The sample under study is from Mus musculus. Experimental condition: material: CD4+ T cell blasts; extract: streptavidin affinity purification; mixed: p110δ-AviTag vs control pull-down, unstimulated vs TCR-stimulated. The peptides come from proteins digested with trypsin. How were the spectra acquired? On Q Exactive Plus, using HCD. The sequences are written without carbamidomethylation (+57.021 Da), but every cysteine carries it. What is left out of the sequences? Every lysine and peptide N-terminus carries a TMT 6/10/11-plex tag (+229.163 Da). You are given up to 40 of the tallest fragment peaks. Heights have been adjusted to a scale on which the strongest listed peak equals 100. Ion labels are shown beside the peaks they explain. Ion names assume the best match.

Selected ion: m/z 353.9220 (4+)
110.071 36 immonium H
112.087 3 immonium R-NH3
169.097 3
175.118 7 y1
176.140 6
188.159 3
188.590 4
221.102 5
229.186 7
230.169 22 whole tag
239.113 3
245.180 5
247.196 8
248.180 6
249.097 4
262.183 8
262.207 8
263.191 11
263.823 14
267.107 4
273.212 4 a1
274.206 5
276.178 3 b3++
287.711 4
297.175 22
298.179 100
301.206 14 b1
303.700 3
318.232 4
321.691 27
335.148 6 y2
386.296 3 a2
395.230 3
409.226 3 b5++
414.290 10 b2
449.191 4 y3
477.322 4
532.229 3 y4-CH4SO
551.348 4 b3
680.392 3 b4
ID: AIHEHM[Oxidation]NCR
Chance of being right: 99%
Modifications: oxidation on M6 | Molecular formula: C54[13C]4H94N19[15N]O17S2 | Precursor error: -4.4 ppm | Matched intensity: 32% | Bonds covered: 8 of 8 | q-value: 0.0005 | Residues the ladder does not order: none